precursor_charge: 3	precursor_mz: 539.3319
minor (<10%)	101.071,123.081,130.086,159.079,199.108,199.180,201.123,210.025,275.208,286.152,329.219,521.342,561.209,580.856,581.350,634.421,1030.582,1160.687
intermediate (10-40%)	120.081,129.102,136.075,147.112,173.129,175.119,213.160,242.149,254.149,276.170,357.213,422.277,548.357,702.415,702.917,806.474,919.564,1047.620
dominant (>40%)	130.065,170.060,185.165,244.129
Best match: VISGVLQLGN(+0.98)IVFKK (confident, 99%)
Mods: deamidation on N10; Formula: C76H130N18O20; Calculated monoisotopic mass: 1614.9709 Da; Share of listed intensity explained: 69%; Observed mass: 1614.974 Da; Order taken from the database: V1-I2, S3-G4, G9-N10
Peak annotations: 147.112 [y_1], 275.208 [y_2], 422.277 [y_3], 521.342 [y_4], 634.421 [y_5], 806.474 [y_7], 919.564 [y_8], 1047.620 [y_9], 580.856 [y_10++], 702.415 [y_13++], 213.160 [b_2], 357.213 [b_4], 129.102 [y_1-H2O], 130.086 [y_1-NH3], 1030.582 [y_9-NH3], 185.165 [a_2], 329.219 [a_4], 173.129 [int. IS-CO], 201.123 [int. IS], 242.149 [int. LQ], 244.129 [int. SGV], 276.170 [int. FK], 101.071 [Q immonium], 120.081 [F immonium], 702.917 [y_13++ isotope]

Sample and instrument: Organism(s): Homo sapiens. Proteolysis was carried out with trypsin. Fragmentation: HCD.